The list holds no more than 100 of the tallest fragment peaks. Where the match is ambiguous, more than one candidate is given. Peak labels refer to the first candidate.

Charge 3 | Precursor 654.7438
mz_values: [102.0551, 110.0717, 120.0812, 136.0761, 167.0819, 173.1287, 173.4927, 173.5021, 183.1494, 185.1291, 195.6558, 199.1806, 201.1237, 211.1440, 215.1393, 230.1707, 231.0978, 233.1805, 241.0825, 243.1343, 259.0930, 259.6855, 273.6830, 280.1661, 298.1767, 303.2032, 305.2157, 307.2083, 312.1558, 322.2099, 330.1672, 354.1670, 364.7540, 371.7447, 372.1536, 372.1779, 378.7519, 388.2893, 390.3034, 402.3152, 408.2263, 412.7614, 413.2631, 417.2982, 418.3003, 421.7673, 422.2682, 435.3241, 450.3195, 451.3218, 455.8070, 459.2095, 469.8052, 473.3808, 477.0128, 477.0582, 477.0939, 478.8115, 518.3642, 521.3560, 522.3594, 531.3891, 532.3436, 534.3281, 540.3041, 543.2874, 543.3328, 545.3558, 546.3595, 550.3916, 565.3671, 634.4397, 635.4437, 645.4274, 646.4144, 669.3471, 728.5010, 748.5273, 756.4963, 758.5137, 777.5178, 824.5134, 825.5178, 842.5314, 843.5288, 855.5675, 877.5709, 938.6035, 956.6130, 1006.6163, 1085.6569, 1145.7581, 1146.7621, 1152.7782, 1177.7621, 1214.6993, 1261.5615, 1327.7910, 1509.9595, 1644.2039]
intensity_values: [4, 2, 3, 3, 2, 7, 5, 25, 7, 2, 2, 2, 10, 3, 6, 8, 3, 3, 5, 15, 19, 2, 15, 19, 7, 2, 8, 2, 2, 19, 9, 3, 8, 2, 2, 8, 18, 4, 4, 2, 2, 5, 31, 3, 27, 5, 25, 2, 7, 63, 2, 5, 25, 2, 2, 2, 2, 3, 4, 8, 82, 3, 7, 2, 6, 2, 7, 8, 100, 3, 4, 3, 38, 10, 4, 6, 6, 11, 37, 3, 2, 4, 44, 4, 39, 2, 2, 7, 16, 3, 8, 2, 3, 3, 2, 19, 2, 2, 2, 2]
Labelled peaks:
451.3218,y1 +K[TMTpro]
522.3594,y2 +A
635.4437,y3 +L
748.5273,y4 +L
877.5709,y5 +E
1006.6163,y6 +E
418.3003,b1 +[TMTpro]-I
546.3595,b2 +Q
756.4963,b4 +PL
843.5288,b5 +S
956.6130,b6 +L
1085.6569,b7 +E
1214.6993,b8 +E
1327.7910,b9 +L
825.5178,b5-H2O
938.6035,b6-H2O
390.3034,a1
518.3642,a2
728.5010,a4
173.1287,int LS-CO
183.1494,int PL-CO
185.1291,int LA
201.1237,int LS
211.1440,int PL
215.1393,int LE-CO
231.0978,int EE-CO
241.0825,int EE-H2O
243.1343,int LE
259.0930,int EE
280.1661,int PLS-H2O
298.1767,int PLS
312.1558,int SLE-H2O
330.1672,int SLE
354.1670,int LEE-H2O
372.1779,int LEE
459.2095,int SLEE
540.3041,int PLSLE
669.3471,int PLSLEE
102.0551,E immonium
305.2157,whole tag
Best match: [TMTpro]-IQPLSLEELLAK[TMTpro]
ID confidence: 0.99
Mods: a TMTpro tag on the N-terminus and a TMTpro tag on K12; Calculated monoisotopic mass: 1961.2058 Da; Error: +1.9 ppm; Matched intensity: 66%; Bond coverage: 10 of 11; Protein: Probable ATP-dependent RNA helicase DDX23 (Ddx23, D3Z0M9); Position in protein: 138-149; Species: Mus musculus

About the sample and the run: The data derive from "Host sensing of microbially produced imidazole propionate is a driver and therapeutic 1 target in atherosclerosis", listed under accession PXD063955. Material from Mus musculus was analysed. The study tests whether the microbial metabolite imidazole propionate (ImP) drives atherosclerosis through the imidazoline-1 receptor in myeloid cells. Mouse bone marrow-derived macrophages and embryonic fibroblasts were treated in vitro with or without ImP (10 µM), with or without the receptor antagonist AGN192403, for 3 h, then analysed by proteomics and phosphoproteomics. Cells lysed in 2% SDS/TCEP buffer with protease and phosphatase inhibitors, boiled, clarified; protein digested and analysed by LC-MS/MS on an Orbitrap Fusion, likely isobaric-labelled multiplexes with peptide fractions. The protease used was trypsin. Recorded with HCD fragmentation (instrument: Orbitrap Fusion).